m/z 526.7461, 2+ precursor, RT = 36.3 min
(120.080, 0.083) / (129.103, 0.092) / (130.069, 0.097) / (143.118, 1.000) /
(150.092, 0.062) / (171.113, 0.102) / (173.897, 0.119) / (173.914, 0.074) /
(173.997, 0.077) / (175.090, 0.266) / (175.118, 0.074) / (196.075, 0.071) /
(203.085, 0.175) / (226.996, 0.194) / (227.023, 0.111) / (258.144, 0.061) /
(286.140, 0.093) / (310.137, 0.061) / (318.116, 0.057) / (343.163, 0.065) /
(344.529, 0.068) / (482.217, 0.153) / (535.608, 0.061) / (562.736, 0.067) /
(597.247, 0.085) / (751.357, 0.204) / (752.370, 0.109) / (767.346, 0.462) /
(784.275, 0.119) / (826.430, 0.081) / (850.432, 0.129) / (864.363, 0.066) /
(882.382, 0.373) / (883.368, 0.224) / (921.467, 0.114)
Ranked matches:
#1 (cam)-IDGLDFC(cam)R (prob. 85%)
Modified residues: carbamidomethylation on the N-terminus and carbamidomethylation on C7
Calculated monoisotopic mass: 1051.4757 Da
Explained intensity: 50%
Bond coverage: 6 of 7
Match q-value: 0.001
Source protein: Histone acetyltransferase KAT6A (KAT6A, Q92794)
Protein positions: 387-394
Taxon: Homo sapiens
Residues whose order the peaks leave open: F6-C7
Identified fragments: y1 at 175.118, y3 at 482.217, y4 at 597.247, y6 at 767.346, y7 at 882.382, b1 at 171.113, b2 at 286.140, b3 at 343.163, y7-H2O at 864.363, a1 at 143.118, a2 at 258.144, imm(F) at 120.080

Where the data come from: Organism(s): Homo sapiens. Sample conditions: treatment: bait: KAT6A-P300 fusion. Protease used: trypsin. Fragment spectra were generated by HCD and measured on Orbitrap Exploris 480.